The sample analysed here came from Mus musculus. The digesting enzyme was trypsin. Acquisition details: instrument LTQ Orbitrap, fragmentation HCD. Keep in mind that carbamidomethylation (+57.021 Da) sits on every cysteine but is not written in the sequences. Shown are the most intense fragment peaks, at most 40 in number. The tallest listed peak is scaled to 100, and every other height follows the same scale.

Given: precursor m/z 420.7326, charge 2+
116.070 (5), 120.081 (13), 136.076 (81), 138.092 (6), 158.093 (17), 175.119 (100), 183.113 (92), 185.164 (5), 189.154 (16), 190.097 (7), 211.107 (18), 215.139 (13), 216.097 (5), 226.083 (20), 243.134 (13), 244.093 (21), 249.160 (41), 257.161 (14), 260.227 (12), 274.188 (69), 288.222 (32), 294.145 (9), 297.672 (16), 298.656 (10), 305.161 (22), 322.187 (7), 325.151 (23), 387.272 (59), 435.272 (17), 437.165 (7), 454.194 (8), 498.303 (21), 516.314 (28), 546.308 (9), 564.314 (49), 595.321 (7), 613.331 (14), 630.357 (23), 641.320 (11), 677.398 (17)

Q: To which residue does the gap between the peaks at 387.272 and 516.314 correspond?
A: The match is glutamate (E): gap 129.042, residue mass 129.043.

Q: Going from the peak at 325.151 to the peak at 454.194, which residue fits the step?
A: Taking the difference yields 129.043, in agreement with glutamate (E), residue mass 129.043.

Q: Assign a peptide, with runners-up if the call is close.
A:
1) [Gln->pyro-Glu]-QVNELVR, secure, 99%

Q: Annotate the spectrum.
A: y1-NH3 at 158.093 | y1 at 175.119 | a2 at 183.113 | b2 at 211.107 | EL-CO internal at 215.139 | NE-CO internal at 216.097 | NE-H2O internal at 226.083 | EL internal at 243.134 | NE internal at 244.093 | y2-NH3 at 257.161 | y2 at 274.188 | b3 at 325.151 | y3 at 387.272 | b4-NH3 at 437.165 | b4 at 454.194 | y4-H2O at 498.303 | y4 at 516.314 | y5-NH3 at 613.331 | y5 at 630.357

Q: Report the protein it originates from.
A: Platelet-activating factor acetylhydrolase IB subunit alpha1 (Pafah1b3, Q61205), residues 155 to 161.

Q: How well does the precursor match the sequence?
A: The calculated m/z comes out at 420.7323, for an error of +0.6 ppm.

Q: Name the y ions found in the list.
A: y1, y2, y3, y4 and y5.

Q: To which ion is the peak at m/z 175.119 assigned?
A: m/z 175.119 = y1; the last residue (R), charge 1+.